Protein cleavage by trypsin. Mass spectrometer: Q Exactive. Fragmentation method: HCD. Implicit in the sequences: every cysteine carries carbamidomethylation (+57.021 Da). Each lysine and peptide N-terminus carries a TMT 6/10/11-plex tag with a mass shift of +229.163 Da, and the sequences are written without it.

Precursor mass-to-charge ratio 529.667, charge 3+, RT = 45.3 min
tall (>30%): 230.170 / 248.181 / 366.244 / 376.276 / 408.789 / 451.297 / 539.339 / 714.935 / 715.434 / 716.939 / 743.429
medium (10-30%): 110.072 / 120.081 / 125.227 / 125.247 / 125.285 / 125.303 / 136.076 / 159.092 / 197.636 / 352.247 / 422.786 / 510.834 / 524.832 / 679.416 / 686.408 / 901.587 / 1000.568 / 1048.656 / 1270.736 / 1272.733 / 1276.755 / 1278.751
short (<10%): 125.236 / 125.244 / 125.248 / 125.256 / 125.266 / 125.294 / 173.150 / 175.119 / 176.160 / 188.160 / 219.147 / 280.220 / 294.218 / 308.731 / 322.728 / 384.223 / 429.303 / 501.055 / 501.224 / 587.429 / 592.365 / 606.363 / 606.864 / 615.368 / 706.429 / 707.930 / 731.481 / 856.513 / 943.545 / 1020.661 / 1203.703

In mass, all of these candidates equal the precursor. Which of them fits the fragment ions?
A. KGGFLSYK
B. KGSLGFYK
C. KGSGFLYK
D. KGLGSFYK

Pick B, KGSLGFYK. Matched b and y ions per candidate: 10 for A, 18 for B, 13 for C and 13 for D.

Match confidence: 0.99
Peaks accounted for: y1 = 376.276, y2 = 539.339, y3 = 686.408, y4 = 743.429, y5 = 856.513, y6 = 943.545, y7 = 1000.568, b1 = 587.429, b1^2 = 294.218, b2^2 = 322.728, b3 = 731.481, b3^2 = 366.244, b4^2 = 422.786, b5 = 901.587, b5^2 = 451.297, b6 = 1048.656, b6^2 = 524.832, b7^2 = 606.363, a6 = 1020.661, imm(F) = 120.081, imm(Y) = 136.076, tag ion = 230.170, b7^2 iso1 = 606.864